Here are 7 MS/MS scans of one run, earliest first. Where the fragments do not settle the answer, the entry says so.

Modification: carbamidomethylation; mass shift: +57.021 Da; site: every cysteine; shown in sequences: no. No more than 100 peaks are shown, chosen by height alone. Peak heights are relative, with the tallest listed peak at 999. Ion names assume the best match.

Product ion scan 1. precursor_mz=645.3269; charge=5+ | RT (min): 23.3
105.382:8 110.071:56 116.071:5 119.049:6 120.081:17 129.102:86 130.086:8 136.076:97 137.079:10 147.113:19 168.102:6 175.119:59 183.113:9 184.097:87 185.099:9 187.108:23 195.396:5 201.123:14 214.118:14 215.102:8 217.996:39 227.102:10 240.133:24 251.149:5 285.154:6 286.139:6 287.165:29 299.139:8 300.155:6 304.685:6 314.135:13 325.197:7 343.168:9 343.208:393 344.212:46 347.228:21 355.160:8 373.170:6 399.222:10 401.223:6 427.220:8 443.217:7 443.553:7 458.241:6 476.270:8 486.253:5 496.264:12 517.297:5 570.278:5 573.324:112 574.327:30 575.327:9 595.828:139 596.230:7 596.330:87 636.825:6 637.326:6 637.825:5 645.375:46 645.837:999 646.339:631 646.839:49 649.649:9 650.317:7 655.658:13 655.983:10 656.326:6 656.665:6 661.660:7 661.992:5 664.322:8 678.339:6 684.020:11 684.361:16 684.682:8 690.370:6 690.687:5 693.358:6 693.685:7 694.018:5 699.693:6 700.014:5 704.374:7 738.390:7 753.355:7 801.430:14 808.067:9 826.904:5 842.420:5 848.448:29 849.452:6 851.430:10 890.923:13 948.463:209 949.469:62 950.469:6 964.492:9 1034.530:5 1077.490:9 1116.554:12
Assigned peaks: 147.113 = y1 +K, 347.228 = y3 +SL, 476.270 = y4 +E, 573.324 = y5 +P, 287.165 = y5 2+, 801.430 = y6 +K[Succinyl], 401.223 = y6 2+, 964.492 = y7 +Y, 373.170 = b3 +EKD, 486.253 = b4 +L, 851.430 = b16 2+, 661.660 = b19 3+ +HSG, 808.067 = b22 3+ +IYY, 129.102 = y1-H2O, 130.086 = y1-NH3, 240.133 = b2-H2O, 355.160 = b3-H2O, 664.322 = b12-H2O 2+, 842.420 = b16-H2O 2+, 300.155 = int DLA, 314.135 = int PES, 427.220 = int PESL, 110.071 = imm. H, 136.076 = imm. Y, 137.079 = imm. Y isotope, 574.327 = y5 isotope, 575.327 = y5 2nd isotope, 661.992 = b19 3+ isotope
Proposed peptide: EKDLALHQTGHN[Deamidated]SGVIHSGIYYK[Succinyl]PESLK
Estimated probability: 35%
Also possible: EKDLALHQ[Deamidated]TGHNSGVIHSGIYYK[Succinyl]PESLK (5%)
Measured neutral mass: 3221.598 Da

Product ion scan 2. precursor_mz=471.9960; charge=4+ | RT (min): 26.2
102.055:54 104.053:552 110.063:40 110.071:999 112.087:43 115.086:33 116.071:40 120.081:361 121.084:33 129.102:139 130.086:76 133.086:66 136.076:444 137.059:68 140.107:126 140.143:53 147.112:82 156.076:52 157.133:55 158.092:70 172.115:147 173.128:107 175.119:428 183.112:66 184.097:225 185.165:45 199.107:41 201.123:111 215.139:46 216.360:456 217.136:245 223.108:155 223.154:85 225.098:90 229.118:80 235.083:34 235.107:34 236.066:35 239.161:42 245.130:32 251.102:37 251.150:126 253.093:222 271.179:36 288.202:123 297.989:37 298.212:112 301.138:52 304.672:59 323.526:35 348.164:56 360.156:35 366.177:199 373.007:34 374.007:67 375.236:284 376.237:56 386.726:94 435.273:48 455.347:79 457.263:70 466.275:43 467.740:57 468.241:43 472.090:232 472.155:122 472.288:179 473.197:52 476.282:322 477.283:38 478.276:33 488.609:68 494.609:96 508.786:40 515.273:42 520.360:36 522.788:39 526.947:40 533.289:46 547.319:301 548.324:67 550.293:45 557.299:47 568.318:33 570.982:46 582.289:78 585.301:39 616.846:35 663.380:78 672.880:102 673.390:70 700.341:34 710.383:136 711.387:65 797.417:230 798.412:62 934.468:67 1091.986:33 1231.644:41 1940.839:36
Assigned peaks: 175.119 = y1 +R, 288.202 = y2 +I, 375.236 = y3 +S, 476.282 = y4 +T, 547.319 = y5 +A, 710.383 = y6 +Y, 797.417 = y7 +S, 934.468 = y8 +H, 467.740 = y8 2+, 585.301 = y14 3+, 245.130 = b2 +ML, 360.156 = b3 +D, 158.092 = y1-NH3, 271.179 = y2-NH3, 515.273 = y9-H2O 2+, 217.136 = a2, 173.128 = int SI-CO, 183.112 = int SI-H2O, 201.123 = int SI, 223.108 = int SY-CO, 223.154 = int HL-CO, 225.098 = int HS, 229.118 = int LD, 235.107 = int YA, 251.102 = int SY, 251.150 = int HL, 253.093 = int DH, 366.177 = int LDH, 104.053 = imm. M, 110.071 = imm. H, 112.087 = imm. R-NH3, 136.076 = imm. Y, 376.237 = y3 isotope, 468.241 = y8 2+ isotope, 477.283 = y4 isotope, 548.324 = y5 isotope, 711.387 = y6 isotope
Proposed peptide: MLDHLK[Succinyl]LHSYATSIR
Estimated probability: 90%
Also possible: none found
Mods: succinylation on K6
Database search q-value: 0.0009
Protein match: Isocitrate dehydrogenase [NAD] subunit gamma 1, mitochondrial (Idh3g, P70404)
Measured neutral mass: 1883.955 Da
Termini: one end was not made by the enzyme

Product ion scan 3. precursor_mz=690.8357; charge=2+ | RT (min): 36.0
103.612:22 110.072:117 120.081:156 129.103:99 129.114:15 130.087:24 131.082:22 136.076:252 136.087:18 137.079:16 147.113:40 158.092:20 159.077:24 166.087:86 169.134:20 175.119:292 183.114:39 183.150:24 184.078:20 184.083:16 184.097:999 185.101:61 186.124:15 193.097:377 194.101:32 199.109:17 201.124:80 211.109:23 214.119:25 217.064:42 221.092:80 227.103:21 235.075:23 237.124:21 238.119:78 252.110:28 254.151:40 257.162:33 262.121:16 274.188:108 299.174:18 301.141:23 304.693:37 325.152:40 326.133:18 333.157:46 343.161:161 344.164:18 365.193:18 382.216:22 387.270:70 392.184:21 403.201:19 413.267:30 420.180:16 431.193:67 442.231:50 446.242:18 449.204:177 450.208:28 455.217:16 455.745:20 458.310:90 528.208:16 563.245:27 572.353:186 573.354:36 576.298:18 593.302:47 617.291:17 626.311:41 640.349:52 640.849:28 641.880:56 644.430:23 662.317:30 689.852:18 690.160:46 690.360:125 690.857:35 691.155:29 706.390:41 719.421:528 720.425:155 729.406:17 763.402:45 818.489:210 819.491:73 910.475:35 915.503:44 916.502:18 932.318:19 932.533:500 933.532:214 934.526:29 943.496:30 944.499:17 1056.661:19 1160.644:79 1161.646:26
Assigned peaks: 166.087 = y1 +F, 237.124 = y2 +A, 252.110 = b2 +HN, 365.193 = b3 +L, 593.302 = b4 +K[Succinyl], 706.390 = b5 +L, 763.402 = b6 +G, 382.216 = b6 2+, 910.475 = b7 +F, 455.745 = b7 2+, 110.072 = imm. H, 120.081 = imm. F
Proposed peptide: HNLK[Succinyl]LGFM[Oxidation]SAF
Estimated probability: 40%
Also possible: none found
Measured neutral mass: 1379.657 Da

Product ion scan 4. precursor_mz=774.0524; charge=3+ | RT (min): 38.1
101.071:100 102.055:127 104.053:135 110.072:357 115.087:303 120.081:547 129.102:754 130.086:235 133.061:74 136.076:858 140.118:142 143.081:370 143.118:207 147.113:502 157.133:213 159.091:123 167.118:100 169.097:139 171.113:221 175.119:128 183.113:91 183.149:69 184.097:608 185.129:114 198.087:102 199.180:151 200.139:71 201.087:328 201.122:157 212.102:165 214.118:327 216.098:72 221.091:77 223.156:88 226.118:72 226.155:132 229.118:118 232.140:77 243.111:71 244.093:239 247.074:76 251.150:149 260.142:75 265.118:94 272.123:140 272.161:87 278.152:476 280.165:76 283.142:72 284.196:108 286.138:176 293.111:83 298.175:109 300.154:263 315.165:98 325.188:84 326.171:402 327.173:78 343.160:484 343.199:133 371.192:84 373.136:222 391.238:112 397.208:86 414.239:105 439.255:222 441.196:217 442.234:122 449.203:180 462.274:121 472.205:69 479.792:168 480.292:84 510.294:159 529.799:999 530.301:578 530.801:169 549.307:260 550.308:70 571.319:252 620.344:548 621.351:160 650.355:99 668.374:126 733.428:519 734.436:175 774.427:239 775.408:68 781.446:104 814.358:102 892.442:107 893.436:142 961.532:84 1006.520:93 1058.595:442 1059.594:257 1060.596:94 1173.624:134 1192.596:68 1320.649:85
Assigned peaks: 147.113 = y1 +K, 278.152 = y2 +M, 391.238 = y3 +I, 462.274 = y4 +A, 549.307 = y5 +S, 620.344 = y6 +A, 733.428 = y7 +I, 961.532 = y8 +K[Succinyl], 1058.595 = y9 +P, 529.799 = y9 2+, 1173.624 = y10 +D, 143.081 = b2 +AA, 214.118 = b3 +A, 343.160 = b4 +E, 442.234 = b5 +V, 814.358 = b8 +N[Deamidated]QE, 129.102 = y1-H2O, 130.086 = y1-NH3, 260.142 = y2-H2O, 115.087 = a2, 315.165 = a4, 272.123 = int AAE, 272.161 = int IAS, 286.138 = int GLD, 300.154 = int AEV, 326.171 = int LDP, 343.199 = int IASA, 371.192 = int AAEV, 373.136 = int N[Deamidated]QE, 439.255 = int PK[Succinyl]I, 441.196 = int DPK[Succinyl], 449.203 = int YGLD, 472.205 = int EVN[Deamidated]Q, 510.294 = int PK[Succinyl]IA, 101.071 = imm. Q, 102.055 = imm. E, 104.053 = imm. M, 136.076 = imm. Y, 327.173 = int LDP isotope, 530.301 = y9 2+ isotope, 530.801 = y9 2+ 2nd isotope, 550.308 = y5 isotope, 621.351 = y6 isotope, 734.436 = y7 isotope, 1059.594 = y9 isotope, 1060.596 = y9 2nd isotope
Proposed peptide: AAAEVN[Deamidated]QEYGLDPK[Succinyl]IASAIMK
Estimated probability: 70%
Also possible: AAAEVNQ[Deamidated]EYGLDPK[Succinyl]IASAIMK (20%)
Protein match: Fumarate hydratase, mitochondrial (Fh, P97807)
Measured neutral mass: 2319.135 Da

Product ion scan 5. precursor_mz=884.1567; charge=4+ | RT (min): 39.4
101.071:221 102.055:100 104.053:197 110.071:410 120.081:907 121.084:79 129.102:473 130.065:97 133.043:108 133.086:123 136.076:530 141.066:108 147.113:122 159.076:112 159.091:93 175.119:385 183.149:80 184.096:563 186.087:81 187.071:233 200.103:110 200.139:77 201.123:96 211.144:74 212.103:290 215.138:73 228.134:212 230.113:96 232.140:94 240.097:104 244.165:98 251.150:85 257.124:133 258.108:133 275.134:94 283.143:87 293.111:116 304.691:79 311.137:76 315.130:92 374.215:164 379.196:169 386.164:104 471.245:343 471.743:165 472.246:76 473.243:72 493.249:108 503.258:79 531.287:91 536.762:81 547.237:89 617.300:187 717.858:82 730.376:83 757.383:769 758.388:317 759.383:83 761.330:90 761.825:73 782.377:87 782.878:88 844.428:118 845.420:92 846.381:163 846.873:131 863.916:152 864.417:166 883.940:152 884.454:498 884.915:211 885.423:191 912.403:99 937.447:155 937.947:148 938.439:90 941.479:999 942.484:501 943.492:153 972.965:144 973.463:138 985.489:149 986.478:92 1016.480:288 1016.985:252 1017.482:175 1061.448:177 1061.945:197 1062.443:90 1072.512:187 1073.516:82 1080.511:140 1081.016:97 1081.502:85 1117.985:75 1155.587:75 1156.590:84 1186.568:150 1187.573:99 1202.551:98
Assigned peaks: 175.119 = y1 +R, 531.287 = y4 +QVE, 757.383 = y6 +PE, 379.196 = y6 2+, 985.489 = y7 +K[Succinyl], 493.249 = y7 2+, 1155.587 = y9 +GL, 782.377 = y12 2+ +CFT, 187.071 = b2 +EG, 102.055 = a1, 159.076 = a2, 101.071 = imm. Q, 104.053 = imm. M, 110.071 = imm. H, 120.081 = imm. F, 133.043 = imm. C(cam), 159.091 = imm. W, 121.084 = imm. F isotope, 758.388 = y6 isotope, 782.878 = y12 2+ isotope, 1156.590 = y9 isotope
Proposed peptide: EGSSHNWQHITDQIGMFCFTGLK[Succinyl]PEQVER at M+2
Estimated probability: 30%
Also possible: EGSSHN[Deamidated]WQHITDQIGMFCFTGLK[Succinyl]PEQVER at M+1 (5%)
Either deamidation, or the instrument picked a heavier isotope.
Measured neutral mass: 3532.598 Da (M+2 peak)

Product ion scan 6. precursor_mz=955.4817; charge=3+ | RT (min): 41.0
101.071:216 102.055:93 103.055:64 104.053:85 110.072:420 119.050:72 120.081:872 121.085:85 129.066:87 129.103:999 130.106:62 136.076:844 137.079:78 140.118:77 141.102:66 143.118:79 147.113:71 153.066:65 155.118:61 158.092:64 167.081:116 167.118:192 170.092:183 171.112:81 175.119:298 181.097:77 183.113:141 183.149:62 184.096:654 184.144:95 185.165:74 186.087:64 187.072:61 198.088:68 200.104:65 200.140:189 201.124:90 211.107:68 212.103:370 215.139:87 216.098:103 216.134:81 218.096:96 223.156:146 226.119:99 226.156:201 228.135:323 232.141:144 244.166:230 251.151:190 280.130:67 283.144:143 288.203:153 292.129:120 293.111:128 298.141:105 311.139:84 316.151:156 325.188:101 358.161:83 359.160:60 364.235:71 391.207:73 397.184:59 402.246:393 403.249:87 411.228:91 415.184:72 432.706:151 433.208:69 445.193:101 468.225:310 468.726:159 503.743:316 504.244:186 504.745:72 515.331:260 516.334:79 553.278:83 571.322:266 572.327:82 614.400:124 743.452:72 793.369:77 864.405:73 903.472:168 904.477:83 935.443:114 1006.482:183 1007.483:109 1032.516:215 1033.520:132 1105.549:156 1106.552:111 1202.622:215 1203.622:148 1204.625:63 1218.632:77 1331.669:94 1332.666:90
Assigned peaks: 175.119 = y1 +R, 288.203 = y2 +L, 402.246 = y3 +N, 515.331 = y4 +I, 614.400 = y5 +V, 903.472 = y7 +CE, 1032.516 = y8 +E, 1202.622 = y10 +GI, 1331.669 = y11 +E, 391.207 = b4, 793.369 = b7 +CLE, 397.184 = b7 2+, 864.405 = b8 +A, 432.706 = b8 2+, 935.443 = b9 +A, 468.225 = b9 2+, 1006.482 = b10 +A, 503.743 = b10 2+, 1105.549 = b11 +V, 553.278 = b11 2+, 1218.632 = b12 +L, 158.092 = y1-NH3, 226.156 = a3, 415.184 = int K[Succinyl]EG, 445.193 = int SK[Succinyl]E, 102.055 = imm. E, 110.072 = imm. H, 403.249 = y3 isotope, 433.208 = b8 2+ isotope, 468.726 = b9 2+ isotope, 504.244 = b10 2+ isotope, 504.745 = b10 2+ 2nd isotope, 516.334 = y4 isotope, 904.477 = y7 isotope, 1007.483 = b10 isotope, 1033.520 = y8 isotope, 1106.552 = b11 isotope, 1203.622 = y10 isotope, 1204.625 = y10 2nd isotope, 1332.666 = y11 isotope
Proposed peptide: PVGHCLEAAAVLSK[Succinyl]EGIECEVINLR
Estimated probability: 90%
Also possible: none found
Mods: succinylation on K14
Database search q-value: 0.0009
Protein match: Pyruvate dehydrogenase E1 component subunit beta, mitochondrial (Pdhb, Q9D051)
Measured neutral mass: 2863.423 Da

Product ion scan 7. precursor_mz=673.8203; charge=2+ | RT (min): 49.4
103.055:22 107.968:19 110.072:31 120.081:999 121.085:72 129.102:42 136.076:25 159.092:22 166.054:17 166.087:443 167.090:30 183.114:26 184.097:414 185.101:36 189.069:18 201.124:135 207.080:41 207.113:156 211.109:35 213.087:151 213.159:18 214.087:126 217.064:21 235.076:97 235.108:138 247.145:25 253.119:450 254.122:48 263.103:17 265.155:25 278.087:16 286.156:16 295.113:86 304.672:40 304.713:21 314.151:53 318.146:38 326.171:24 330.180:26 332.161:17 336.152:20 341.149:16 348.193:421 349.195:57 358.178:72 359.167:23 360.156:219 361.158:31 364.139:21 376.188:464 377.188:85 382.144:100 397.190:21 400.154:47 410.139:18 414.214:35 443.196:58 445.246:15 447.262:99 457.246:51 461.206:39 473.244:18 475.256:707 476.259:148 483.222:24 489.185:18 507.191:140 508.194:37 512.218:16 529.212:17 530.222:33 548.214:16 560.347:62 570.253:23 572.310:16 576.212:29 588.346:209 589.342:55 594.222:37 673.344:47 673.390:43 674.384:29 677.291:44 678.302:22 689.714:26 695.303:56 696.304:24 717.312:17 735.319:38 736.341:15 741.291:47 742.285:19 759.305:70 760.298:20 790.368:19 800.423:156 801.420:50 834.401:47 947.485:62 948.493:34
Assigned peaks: 166.087 = y1 +F, 253.119 = y2 +S, 400.154 = y3 +M[Oxidation], 759.305 = y6 +PDF, 376.188 = b2 +K[Succinyl]F, 475.256 = b3 +V, 588.346 = b4 +I, 800.423 = b6 +PD, 947.485 = b7 +F, 235.108 = y2-H2O, 382.144 = y3-H2O, 483.222 = y4-CH4SO, 529.212 = y4-H2O, 695.303 = y6-CH4SO, 741.291 = y6-H2O, 358.178 = b2-H2O, 457.246 = b3-H2O, 201.124 = a1, 348.193 = a2, 447.262 = a3, 560.347 = a4, 207.080 = int M[Oxidation]S-CO, 213.087 = int PD, 213.159 = int VI, 217.064 = int M[Oxidation]S-H2O, 235.076 = int M[Oxidation]S, 247.145 = int FV, 263.103 = int DF, 295.113 = int FM[Oxidation], 326.171 = int IPD, 360.156 = int PDF, 410.139 = int DFM[Oxidation], 473.244 = int IPDF, 507.191 = int PDFM[Oxidation], 594.222 = int PDFM[Oxidation]S, 120.081 = imm. F, 121.085 = imm. F isotope, 167.090 = y1 isotope, 254.122 = y2 isotope, 349.195 = a2 isotope, 361.158 = int PDF isotope, 377.188 = b2 isotope, 476.259 = b3 isotope, 508.194 = int PDFM[Oxidation] isotope, 696.304 = y6-CH4SO isotope, 801.420 = b6 isotope, 948.493 = b7 isotope
Proposed peptide: K[Succinyl]FVIPDFM[Oxidation]SF
Estimated probability: 90%
Also possible: none found
Mods: succinylation on K1 and oxidation on M8
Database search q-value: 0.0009
Protein match: Glutaminase kidney isoform, mitochondrial (Gls, D3Z7P3)
Measured neutral mass: 1345.626 Da
Termini: one end was not made by the enzyme

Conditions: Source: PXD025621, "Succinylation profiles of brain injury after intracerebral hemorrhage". Sample source (organism): Mus musculus. The sample: strain: C57BL/6; material: brain tissue; treatment: sham (saline injection); time: 3 days after surgery; extract: succinyllysine-enriched peptides. The proteins had been digested by trypsin. Instrument and fragmentation method: Q Exactive HF, HCD.